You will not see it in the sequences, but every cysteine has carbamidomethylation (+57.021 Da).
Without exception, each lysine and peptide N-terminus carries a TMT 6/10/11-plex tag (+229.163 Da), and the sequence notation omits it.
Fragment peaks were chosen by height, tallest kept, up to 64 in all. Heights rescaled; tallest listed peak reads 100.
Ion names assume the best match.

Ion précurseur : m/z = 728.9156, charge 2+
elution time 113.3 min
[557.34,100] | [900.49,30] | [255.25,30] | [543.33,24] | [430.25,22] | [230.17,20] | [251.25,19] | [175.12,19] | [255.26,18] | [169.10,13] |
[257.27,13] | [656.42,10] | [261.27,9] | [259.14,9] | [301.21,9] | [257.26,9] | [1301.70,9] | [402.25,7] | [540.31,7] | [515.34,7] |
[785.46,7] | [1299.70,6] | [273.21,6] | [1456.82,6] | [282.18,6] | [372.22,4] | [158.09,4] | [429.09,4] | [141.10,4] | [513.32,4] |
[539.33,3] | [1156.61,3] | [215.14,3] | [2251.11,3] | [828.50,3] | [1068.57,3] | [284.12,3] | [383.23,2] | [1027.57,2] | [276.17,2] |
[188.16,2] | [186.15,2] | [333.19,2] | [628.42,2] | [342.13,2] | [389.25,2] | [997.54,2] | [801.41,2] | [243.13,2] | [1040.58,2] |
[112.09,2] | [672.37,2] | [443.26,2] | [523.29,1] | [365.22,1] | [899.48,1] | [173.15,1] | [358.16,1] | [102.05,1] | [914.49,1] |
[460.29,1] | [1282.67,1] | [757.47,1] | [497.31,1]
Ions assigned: 175.12 y1, 276.17 y2, 389.25 y3, 460.29 y4, 557.34 y5, 672.37 y6, 801.41 y7, 914.49 y8, 1027.57 y9, 1156.61 y10, 301.21 b1, 430.25 b2, 543.33 b3, 656.42 b4, 785.46 b5, 900.49 b6, 997.54 b7, 1068.57 b8, 158.09 y1-17, 259.14 y2-17, 372.22 y3-17, 443.26 y4-17, 539.33 y5-18, 540.31 y5-17, 273.21 a1, 402.25 a2, 515.34 a3, 628.42 a4, 757.47 a5, 1040.58 a8, 1456.82 precursor, 141.10 int. PA-28, 169.10 int. PA, 215.14 int. LT, 243.13 int. EL, 282.18 int. PAL, 284.12 int. DPA, 342.13 int. EDP, 358.16 int. IED, 383.23 int. PALT, 102.05 imm E, 112.09 imm R-17, 230.17 cleaved tag
Plausible peptides:
#1 AELIEDPALTR, secure, 99%
Mods: only the fixed ones
Elemental formula: C61[13C]4H110N15[15N]O21
Mass error: +2.1 ppm

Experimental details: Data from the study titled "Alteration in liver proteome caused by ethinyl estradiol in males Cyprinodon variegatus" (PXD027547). The analysed material came from Cyprinodon variegatus. Recorded for this sample: run type: fraction series; material: liver; sex: male; TMT mix: 5 ethinyl estradiol 100 ng/L pools and 5 solvent control (DMSO) pools; time: 7 days exposure. enzyme=trypsin. Acquired on LTQ Orbitrap Elite.